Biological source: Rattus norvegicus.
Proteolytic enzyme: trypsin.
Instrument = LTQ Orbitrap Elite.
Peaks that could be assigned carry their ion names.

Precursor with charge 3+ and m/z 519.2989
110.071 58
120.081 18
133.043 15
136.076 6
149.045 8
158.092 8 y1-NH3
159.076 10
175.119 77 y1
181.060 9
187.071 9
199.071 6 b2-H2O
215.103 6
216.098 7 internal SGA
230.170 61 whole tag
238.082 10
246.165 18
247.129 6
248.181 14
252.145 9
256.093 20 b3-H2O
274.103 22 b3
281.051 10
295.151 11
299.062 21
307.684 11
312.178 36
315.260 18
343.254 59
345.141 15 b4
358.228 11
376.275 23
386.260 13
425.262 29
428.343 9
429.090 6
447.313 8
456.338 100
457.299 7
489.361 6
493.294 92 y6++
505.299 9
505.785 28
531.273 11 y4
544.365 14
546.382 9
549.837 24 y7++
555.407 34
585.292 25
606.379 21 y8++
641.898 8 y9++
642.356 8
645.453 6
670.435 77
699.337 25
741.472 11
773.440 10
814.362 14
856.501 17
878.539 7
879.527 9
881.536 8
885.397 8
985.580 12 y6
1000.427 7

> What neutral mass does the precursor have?
With 1.00728 as the proton mass, (m/z − 1.00728) × 3 = 1554.875 Da.

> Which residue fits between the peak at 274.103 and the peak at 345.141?
A residue mass of 71.037, that of alanine (A), matches the observed gap of 71.038.

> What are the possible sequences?
- [Acetyl]-SSGALLPK[TMT6plex]PQMR, 99%